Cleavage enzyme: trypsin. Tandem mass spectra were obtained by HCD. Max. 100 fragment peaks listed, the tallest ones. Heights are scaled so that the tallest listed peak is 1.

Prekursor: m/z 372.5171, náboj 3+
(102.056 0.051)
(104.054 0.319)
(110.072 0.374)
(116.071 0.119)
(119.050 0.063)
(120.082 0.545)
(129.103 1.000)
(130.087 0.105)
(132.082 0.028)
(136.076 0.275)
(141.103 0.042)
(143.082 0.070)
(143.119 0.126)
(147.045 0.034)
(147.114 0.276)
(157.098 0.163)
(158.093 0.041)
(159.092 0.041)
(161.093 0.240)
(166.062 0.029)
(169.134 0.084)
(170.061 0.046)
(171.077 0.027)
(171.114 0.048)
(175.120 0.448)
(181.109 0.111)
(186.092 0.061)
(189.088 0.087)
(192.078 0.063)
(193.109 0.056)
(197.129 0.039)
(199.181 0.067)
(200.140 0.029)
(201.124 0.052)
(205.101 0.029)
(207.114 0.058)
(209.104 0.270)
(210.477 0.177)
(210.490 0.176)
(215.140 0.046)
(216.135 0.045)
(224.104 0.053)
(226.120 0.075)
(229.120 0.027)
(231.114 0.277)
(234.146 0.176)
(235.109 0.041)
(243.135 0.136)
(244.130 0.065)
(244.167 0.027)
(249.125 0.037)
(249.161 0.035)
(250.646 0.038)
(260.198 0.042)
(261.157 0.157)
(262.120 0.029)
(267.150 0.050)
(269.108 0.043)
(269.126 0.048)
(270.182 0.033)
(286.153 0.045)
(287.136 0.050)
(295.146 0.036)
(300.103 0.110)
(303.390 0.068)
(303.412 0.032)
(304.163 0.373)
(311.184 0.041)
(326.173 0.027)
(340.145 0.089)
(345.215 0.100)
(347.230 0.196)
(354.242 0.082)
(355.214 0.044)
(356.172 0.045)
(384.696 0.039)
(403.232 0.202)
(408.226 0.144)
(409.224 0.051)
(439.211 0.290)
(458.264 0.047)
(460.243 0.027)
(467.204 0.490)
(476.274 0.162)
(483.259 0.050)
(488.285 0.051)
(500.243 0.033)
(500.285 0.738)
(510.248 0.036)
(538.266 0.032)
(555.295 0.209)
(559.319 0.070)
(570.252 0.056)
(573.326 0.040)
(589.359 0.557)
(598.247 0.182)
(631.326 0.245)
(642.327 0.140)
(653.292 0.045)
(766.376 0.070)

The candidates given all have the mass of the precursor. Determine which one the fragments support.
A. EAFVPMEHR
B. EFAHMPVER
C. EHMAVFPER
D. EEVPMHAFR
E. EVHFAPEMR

Which one? B, EFAHMPVER. b and y ions matched to peaks: 2 for A, 7 for B, 2 for C, 1 for D and 2 for E.

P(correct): 0.99
Marked peaks:
m/z 175.120: y1
m/z 304.163: y2
m/z 403.232: y3
m/z 500.285: y4
m/z 250.646: y4++
m/z 631.326: y5
m/z 384.696: y6++
m/z 158.093: y1-NH3
m/z 286.153: y2-H2O
m/z 287.136: y2-NH3
m/z 483.259: y4-NH3
m/z 467.204: b4-H2O
m/z 598.247: b5-H2O
m/z 102.056: a1
m/z 249.125: a2
m/z 326.173: int. PVE
m/z 340.145: int. AHM
m/z 356.172: int. FAH
m/z 104.054: imm M
m/z 110.072: imm H
m/z 120.082: imm F
Likely also present: GVLEISK [z=2] - y1 147.114, b2 157.098, y2 234.146, b3 270.182, y3 347.230, y4 476.274, y5 589.359